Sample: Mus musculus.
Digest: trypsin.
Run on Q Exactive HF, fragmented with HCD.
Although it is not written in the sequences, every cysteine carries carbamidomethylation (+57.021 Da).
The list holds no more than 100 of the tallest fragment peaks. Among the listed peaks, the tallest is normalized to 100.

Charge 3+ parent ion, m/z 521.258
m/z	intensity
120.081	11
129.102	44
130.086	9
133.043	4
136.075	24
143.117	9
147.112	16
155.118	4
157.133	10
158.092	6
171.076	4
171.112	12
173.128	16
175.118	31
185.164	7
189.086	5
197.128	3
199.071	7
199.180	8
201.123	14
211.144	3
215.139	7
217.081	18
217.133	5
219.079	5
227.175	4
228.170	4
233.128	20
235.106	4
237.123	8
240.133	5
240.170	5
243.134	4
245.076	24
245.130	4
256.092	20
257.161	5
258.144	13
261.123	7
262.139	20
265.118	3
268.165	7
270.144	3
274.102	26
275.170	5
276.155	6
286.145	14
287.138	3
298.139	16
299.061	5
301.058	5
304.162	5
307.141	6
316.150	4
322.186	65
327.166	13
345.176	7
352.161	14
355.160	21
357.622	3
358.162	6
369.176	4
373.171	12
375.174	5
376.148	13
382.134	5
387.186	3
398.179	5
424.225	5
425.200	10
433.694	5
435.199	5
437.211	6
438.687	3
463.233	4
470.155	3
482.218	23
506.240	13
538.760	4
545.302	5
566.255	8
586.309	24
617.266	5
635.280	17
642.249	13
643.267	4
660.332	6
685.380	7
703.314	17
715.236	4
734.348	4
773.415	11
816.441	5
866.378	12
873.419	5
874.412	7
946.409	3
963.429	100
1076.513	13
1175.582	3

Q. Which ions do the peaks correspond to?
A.
120.081	imm F
136.075	imm Y
143.117	a2
158.092	y1-NH3
171.112	b2
175.118	y1
256.092	int(GDT-H2O)
258.144	a3
274.102	int(GDT)
298.139	int(DTV-H2O)
316.150	int(DTV)
322.186	y2
352.161	y5++
369.176	b4-H2O
373.171	int(GDTV)
382.134	int(HED)
387.186	b4
398.179	int(PYH)
433.694	y6++
437.211	y3
482.218	y7++
538.760	y8++
566.255	y4
642.249	int(PYHED)
703.314	y5
866.378	y6
946.409	y7-NH3
963.429	y7
1076.513	y8
1175.582	y9

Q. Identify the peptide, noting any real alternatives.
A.
#1 LGDTVIPYHEDFR	99%

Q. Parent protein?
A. Dynein axonemal heavy chain 1 (Dnah1, E9Q8T7), residues 3294 to 3306.

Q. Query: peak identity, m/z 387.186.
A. The peak at m/z 387.186 belongs to b4, i.e. the first 4 residues (LGDT), charge 1+.

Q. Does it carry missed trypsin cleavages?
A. No missed cleavages.